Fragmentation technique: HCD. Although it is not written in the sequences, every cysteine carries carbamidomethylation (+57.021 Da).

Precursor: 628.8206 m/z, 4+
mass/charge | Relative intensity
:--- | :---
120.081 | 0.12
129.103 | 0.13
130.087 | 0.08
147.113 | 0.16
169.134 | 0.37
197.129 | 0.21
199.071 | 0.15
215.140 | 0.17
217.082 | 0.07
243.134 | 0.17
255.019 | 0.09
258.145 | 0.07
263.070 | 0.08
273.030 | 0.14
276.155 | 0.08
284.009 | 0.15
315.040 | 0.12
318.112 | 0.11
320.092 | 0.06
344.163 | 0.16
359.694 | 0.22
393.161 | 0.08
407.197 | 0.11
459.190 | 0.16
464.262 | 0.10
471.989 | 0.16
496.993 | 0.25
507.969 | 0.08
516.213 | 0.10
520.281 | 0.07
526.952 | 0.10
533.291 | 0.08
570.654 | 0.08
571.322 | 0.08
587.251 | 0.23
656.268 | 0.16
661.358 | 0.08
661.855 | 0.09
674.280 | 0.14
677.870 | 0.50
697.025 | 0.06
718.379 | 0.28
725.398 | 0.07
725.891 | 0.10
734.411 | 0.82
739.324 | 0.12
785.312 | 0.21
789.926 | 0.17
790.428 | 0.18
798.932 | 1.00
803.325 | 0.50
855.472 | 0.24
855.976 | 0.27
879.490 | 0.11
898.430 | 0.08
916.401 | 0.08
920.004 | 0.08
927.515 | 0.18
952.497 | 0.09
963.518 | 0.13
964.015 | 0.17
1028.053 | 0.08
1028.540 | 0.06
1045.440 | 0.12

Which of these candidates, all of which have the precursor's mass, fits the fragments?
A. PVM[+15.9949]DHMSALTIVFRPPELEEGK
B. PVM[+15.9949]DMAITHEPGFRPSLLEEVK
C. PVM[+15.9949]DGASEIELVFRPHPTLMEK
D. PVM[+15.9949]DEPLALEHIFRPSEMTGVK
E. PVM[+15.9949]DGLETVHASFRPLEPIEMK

PVM[+15.9949]DGASEIELVFRPHPTLMEK (C).

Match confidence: 0.99
Labelled peaks: 120.081 [imm F], 129.103 [y1-H2O], 130.087 [y1-NH3], 147.113 [y1], 169.134 [a2], 197.129 [b2], 199.071 [int. SE-H2O], 215.140 [int. TL], 217.082 [int. SE], 243.134 [int. EI], 258.145 [y2-H2O], 263.070 [int. M[+15.9949]D], 276.155 [y2], 320.092 [int. M[+15.9949]DG], 344.163 [b3], 359.694 [y6^2+], 407.197 [y3], 459.190 [b4], 516.213 [b5], 520.281 [y4], 570.654 [y14^3+], 587.251 [b6], 656.268 [b7-H2O], 674.280 [b7], 677.870 [y11^2+], 718.379 [y6], 725.398 [y12-H2O^2+], 725.891 [y12-NH3^2+], 734.411 [y12^2+], 739.324 [b8-CH4SO], 785.312 [b8-H2O], 789.926 [y13-H2O^2+], 790.428 [y13-NH3^2+], 798.932 [y13^2+], 803.325 [b8], 855.472 [y14^2+], 855.976 [y14^2+ isotope], 916.401 [b9], 920.004 [y15^2+], 952.497 [y8], 963.518 [y16^2+], 964.015 [y16^2+ isotope], 1045.440 [b10]